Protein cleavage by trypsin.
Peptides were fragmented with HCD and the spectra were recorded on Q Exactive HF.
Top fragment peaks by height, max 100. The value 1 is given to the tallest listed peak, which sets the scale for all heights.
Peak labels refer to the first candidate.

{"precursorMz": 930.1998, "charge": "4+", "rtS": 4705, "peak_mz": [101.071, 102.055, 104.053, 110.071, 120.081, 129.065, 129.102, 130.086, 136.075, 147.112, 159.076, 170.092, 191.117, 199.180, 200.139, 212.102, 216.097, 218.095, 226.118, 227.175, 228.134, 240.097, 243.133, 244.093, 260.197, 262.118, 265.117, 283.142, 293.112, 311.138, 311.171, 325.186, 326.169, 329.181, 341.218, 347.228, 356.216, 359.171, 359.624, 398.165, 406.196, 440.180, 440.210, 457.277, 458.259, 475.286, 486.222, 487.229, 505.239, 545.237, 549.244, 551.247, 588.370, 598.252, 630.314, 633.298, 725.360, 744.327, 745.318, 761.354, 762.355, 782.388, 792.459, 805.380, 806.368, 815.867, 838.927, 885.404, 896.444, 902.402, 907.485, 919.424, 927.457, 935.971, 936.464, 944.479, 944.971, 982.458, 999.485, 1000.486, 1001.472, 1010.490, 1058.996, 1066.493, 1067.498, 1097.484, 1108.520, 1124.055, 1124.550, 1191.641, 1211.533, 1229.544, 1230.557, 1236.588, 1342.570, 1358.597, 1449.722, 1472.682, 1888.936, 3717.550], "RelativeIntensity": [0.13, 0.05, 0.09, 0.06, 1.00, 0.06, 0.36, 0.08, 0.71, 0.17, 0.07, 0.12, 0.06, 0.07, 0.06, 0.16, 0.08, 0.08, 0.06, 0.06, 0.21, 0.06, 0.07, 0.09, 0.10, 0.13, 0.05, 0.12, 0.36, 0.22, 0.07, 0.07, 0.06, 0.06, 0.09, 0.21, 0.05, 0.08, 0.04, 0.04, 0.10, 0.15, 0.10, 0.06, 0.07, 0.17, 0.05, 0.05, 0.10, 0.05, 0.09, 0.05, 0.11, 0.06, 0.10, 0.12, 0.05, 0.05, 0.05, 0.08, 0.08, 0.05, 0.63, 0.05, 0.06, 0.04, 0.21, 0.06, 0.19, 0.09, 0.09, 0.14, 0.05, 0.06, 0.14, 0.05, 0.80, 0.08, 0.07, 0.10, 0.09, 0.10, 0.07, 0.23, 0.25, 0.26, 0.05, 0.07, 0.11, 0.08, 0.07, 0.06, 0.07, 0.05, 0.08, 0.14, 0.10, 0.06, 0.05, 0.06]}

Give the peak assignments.
147.112 = y1 +K, 260.197 = y2 +L, 347.228 = y3 +S, 475.286 = y4 +Q, 588.370 = y5 +I, 792.459 = y7 +GF, 907.485 = y8 +N[+0.9840], 1191.641 = y10 +QR, 1449.722 = y12 +EE, 782.388 = y13++ +N, 838.927 = y14++ +L, 896.444 = y15++ +N[+0.9840], 1888.936 = y16 +P, 944.971 = y16++, 630.314 = y16+++, 1010.490 = y17++ +M, 1124.055 = y19++ +LN, 262.118 = b2 +FN, 505.239 = b4 +KD, 633.298 = b5 +Q, 761.354 = b6 +Q, 919.424 = b8 +SA, 1066.493 = b9 +F, 1229.544 = b10 +Y, 1358.597 = b11 +E, 129.102 = y1-H2O, 130.086 = y1-NH3, 457.277 = y4-H2O, 458.259 = y4-NH3, 935.971 = y16-H2O++, 936.464 = y16-NH3++, 1058.996 = y18-NH3++, 487.229 = b4-H2O, 744.327 = b6-NH3, 902.402 = b8-NH3, 1211.533 = b10-H2O, 159.076 = internal SA, 199.180 = internal IL-CO, 200.139 = internal LN-CO, 216.097 = internal QS, 227.175 = internal IL, 228.134 = internal LN, 243.133 = internal EI, 244.093 = internal DQ, 265.117 = internal YE-CO, 283.142 = internal FY-CO, 293.112 = internal YE, 311.138 = internal FY, 311.171 = internal IQS-H2O, 326.169 = internal PN[+0.9840]L, 329.181 = internal IQS, 341.218 = internal ILN, 356.216 = internal EIL, 359.171 = internal LNM, 406.196 = internal YEI, 440.180 = internal FYE, 440.210 = internal PN[+0.9840]LN, 101.071 = imm. Q, 102.055 = imm. E, 104.053 = imm. M, 120.081 = imm. F, 136.075 = imm. Y, 1067.498 = b9 isotope, 1124.550 = y19++ isotope, 1230.557 = b10 isotope

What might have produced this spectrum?
FNKDQQSAFYEILNMPN[+0.9840]LNEEQRN[+0.9840]GFIQSLK
Assignment confidence: 98%

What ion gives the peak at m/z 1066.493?
The identity of the m/z 1066.493 peak is b9: the first 9 residues (FNKDQQSAF), charge 1+.